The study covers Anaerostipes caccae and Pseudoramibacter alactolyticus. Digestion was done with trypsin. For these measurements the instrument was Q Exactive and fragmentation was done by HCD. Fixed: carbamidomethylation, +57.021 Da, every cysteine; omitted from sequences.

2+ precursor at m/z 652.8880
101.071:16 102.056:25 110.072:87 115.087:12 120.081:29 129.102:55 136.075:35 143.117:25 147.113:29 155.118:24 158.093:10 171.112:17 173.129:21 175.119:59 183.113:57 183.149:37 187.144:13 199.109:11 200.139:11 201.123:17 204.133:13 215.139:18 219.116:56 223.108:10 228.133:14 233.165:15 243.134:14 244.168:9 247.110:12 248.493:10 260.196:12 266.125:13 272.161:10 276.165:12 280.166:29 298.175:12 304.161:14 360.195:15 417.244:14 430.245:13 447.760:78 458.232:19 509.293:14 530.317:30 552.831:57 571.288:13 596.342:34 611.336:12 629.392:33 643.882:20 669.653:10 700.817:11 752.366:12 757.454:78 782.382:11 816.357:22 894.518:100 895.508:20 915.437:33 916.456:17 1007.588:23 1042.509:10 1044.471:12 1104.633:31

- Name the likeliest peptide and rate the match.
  {"LSPIHQVLIER": "high"}

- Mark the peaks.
  175.119 y1; 304.161 y2; 417.244 y3; 629.392 y5; 757.454 y6; 894.518 y7; 447.760 y7^2; 1007.588 y8; 552.831 y9^2; 596.342 y10^2; 201.123 b2; 298.175 b3; 158.093 y1-NH3; 183.113 b2-H2O; 280.166 b3-H2O; 173.129 a2; 643.882 p-H2O^2; 200.139 int(QV-CO); 215.139 int(IE-CO); 228.133 int(QV); 243.134 int(IE); 266.125 int(HQ); 101.071 Q immonium; 102.056 E immonium; 110.072 H immonium

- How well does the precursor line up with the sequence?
  Compared with the calculated m/z (652.8879), the error amounts to +0.2 ppm.

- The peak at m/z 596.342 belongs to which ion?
  m/z 596.342 represents y10^2, namely the last 10 residues (SPIHQVLIER), charge 2+.